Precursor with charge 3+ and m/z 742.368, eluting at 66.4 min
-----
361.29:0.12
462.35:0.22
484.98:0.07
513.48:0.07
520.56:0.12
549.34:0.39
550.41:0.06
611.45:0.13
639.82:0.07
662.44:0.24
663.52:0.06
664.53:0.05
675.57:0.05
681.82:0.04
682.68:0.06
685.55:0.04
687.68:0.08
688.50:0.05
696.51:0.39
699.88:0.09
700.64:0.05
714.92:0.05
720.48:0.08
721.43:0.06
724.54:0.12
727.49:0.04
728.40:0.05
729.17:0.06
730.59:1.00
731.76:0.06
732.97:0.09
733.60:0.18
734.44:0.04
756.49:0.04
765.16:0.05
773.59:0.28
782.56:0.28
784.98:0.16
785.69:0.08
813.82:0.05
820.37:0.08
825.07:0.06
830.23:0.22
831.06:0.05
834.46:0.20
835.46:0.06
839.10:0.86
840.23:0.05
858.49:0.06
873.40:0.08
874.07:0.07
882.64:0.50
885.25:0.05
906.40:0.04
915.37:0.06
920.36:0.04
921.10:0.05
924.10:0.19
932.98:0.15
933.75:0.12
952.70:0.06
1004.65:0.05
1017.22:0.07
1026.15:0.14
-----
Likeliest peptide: NAYHGASPYLM[Oxidation]GLTALSTWR
Probability: 90%
Competing matches: none found
Matched intensity: 54% | Bonds covered: 9 of 19 | Neutral mass: 2224.082 Da
Peak identities: 361.29 y(2), 462.35 y(3), 549.34 y(4), 662.44 y(5), 733.60 y(6), 834.46 y(7), 1004.65 y(9), 611.45 b(11)²⁺, 639.82 b(12)²⁺, 696.51 b(13)²⁺, 782.56 b(15)²⁺, 839.10 b(16)²⁺, 882.64 b(17)²⁺, 932.98 b(18)²⁺, 1026.15 b(19)²⁺, 773.59 b(15)-H2O²⁺, 924.10 b(18)-H2O²⁺, 550.41 y(4) 13C, 663.52 y(5) 13C, 734.44 y(6) 13C, 835.46 y(7) 13C

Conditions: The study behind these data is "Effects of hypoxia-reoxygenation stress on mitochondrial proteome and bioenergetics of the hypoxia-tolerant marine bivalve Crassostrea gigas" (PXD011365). Taxon: Magallana gigas. Recorded for this sample: material: gill mitochondria. The sample was digested using trypsin. Tandem mass spectra were obtained by CID. Fragment masses are of low resolution, good to about 0.5 m/z.